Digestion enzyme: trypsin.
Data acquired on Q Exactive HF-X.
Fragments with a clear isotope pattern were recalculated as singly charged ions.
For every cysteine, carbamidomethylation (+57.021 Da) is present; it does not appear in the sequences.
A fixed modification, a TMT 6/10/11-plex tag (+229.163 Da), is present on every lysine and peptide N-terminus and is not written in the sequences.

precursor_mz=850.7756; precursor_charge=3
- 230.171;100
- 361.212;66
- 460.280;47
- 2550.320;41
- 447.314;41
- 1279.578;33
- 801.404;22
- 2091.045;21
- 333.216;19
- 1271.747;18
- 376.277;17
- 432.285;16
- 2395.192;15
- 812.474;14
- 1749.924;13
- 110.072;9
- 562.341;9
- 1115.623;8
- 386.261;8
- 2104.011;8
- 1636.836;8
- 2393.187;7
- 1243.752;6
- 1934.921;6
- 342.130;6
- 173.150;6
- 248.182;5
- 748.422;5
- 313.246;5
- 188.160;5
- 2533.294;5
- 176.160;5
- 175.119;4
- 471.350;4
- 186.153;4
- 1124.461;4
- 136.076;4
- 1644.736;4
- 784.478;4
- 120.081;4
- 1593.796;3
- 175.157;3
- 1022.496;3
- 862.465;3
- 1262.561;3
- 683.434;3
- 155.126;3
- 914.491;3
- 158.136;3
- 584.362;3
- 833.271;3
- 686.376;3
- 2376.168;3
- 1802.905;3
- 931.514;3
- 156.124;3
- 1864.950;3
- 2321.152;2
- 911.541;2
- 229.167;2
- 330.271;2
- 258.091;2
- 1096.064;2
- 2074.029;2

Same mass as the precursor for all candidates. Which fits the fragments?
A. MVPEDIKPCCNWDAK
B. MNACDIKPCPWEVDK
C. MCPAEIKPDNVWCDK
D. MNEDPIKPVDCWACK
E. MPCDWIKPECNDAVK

Answer: A, MVPEDIKPCCNWDAK.

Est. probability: 0.99
Annotation:
| m/z | ion |
|---|---|
| 376.277 | y1 |
| 447.314 | y2 |
| 562.341 | y3 |
| 748.422 | y4 |
| 862.465 | y5 |
| 1022.496 | y6 |
| 1279.578 | y8 |
| 1636.836 | y9 |
| 1749.924 | y10 |
| 1864.950 | y11 |
| 2091.045 | y13 |
| 361.212 | b1 |
| 460.280 | b2 |
| 686.376 | b4 |
| 801.404 | b5 |
| 914.491 | b6 |
| 1271.747 | b7 |
| 1802.905 | b11 |
| 2104.011 | b13 |
| 1262.561 | y8-NH3 |
| 2074.029 | y13-NH3 |
| 333.216 | a1 |
| 432.285 | a2 |
| 1243.752 | a7 |
| 2550.320 | parent |
| 258.091 | PC internal |
| 342.130 | PED internal |
| 471.350 | IK internal |
| 683.434 | DIKP internal |
| 812.474 | PEDIK internal |
| 833.271 | PCCNWD internal |
| 230.171 | tag ion |